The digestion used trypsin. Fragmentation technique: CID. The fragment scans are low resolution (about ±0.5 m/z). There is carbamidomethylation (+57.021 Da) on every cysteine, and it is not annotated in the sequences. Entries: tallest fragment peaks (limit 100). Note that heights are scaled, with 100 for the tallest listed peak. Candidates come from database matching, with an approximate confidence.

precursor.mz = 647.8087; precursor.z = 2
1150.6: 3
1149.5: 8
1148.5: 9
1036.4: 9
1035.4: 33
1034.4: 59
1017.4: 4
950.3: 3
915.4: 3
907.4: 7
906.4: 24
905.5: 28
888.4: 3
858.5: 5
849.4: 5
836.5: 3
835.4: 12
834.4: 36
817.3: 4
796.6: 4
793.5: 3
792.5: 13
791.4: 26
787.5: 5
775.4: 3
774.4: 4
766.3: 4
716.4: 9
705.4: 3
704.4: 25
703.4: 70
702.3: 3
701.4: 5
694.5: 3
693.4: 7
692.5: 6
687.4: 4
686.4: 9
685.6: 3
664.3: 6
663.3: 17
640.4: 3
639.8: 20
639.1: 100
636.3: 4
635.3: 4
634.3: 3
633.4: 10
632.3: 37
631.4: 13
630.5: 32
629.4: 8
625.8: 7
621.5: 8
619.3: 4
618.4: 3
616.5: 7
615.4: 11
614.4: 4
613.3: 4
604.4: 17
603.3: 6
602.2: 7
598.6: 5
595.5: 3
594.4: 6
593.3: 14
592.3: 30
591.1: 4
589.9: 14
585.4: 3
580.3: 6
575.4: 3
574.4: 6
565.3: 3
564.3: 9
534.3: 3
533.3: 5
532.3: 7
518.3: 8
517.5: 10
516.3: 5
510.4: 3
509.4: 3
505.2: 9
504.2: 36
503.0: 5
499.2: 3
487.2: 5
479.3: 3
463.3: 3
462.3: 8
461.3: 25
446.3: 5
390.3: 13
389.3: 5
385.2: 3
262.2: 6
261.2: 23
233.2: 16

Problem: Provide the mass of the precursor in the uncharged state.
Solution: Evaluating 2 × (m/z − 1.00728) gives 1293.603 Da.

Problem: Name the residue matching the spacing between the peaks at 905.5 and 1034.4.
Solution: The match is glutamate (E): gap 128.9, residue mass 129.0.

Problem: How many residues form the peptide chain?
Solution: Length: 11 residues.

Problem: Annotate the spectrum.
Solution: y3 +QNK = 389.3, y4 +D = 504.2, y5 +Q = 632.3, y6 +A = 703.4, y7 +M = 834.4, y8 +A = 905.5, y9 +E = 1034.4, b3 +FIE = 390.3, b4 +A = 461.3, b5 +M = 592.3, b6 +A = 663.3, b7 +Q = 791.4, b8 +D = 906.4, b10 +QN = 1148.5, y4-NH3 = 487.2, y6-NH3 = 686.4, y7-NH3 = 817.3, b7-NH3 = 774.4, a2 = 233.2, a5 = 564.3, y2 or b2 = 261.2, parent-H2O++ = 639.1, b4 iso1 = 462.3, y4 iso1 = 505.2, b5 iso1 = 593.3, y5 iso1 = 633.4, b6 iso1 = 664.3, y6-NH3 iso1 = 687.4, y6 iso1 = 704.4, b7 iso1 = 792.5, y7 iso1 = 835.4, b8 iso1 = 907.4, y9 iso1 = 1035.4, b10 iso1 = 1149.5

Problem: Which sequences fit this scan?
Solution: FIEAMAQDQNK, probability 99%

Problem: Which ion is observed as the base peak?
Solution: Identity of m/z 639.1: parent-H2O++ - the whole peptide after loss of water.

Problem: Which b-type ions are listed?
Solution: b3, b4, b5, b6, b7, b8 and b10.

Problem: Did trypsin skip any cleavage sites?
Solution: No site was missed.

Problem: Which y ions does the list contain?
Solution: y3, y4, y5, y6, y7, y8 and y9.